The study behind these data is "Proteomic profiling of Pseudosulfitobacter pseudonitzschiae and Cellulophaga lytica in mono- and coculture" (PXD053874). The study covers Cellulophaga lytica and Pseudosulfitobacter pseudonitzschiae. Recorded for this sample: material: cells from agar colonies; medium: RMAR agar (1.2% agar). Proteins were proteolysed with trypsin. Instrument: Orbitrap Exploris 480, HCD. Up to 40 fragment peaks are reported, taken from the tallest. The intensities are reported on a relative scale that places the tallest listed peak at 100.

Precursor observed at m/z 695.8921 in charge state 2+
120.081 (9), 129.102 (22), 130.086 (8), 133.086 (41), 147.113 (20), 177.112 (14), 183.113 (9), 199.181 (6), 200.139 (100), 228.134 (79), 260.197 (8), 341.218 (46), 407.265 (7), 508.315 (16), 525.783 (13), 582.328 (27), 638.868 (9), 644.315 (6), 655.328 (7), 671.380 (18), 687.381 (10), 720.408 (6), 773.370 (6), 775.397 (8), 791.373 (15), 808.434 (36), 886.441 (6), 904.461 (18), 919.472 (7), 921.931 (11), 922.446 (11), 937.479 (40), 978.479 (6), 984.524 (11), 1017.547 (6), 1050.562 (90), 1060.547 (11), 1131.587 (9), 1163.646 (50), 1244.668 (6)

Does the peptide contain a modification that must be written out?
No, none to report.

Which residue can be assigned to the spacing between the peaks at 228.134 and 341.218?
Measured gap 113.084 versus residue mass 113.084: a match to leucine or isoleucine (L/I).

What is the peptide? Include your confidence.
NLILEHYTFLK (0.99)

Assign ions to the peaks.
- 120.081: immonium F
- 129.102: y1-H2O
- 130.086: y1-NH3
- 147.113: y1
- 200.139: a2
- 228.134: b2
- 260.197: y2
- 341.218: b3
- 407.265: y3
- 508.315: y4
- 525.783: y8 2+
- 582.328: y9 2+
- 638.868: y10 2+
- 671.380: y5
- 687.381: parent-NH3 2+
- 720.408: b6
- 808.434: y6
- 919.472: y7-H2O
- 937.479: y7
- 984.524: b8
- 1050.562: y8
- 1131.587: b9
- 1163.646: y9
- 1244.668: b10

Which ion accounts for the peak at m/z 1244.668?
The peak at m/z 1244.668 is the ion b10, which here means the first 10 residues (NLILEHYTFL), charge 1+.

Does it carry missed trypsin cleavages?
No, none.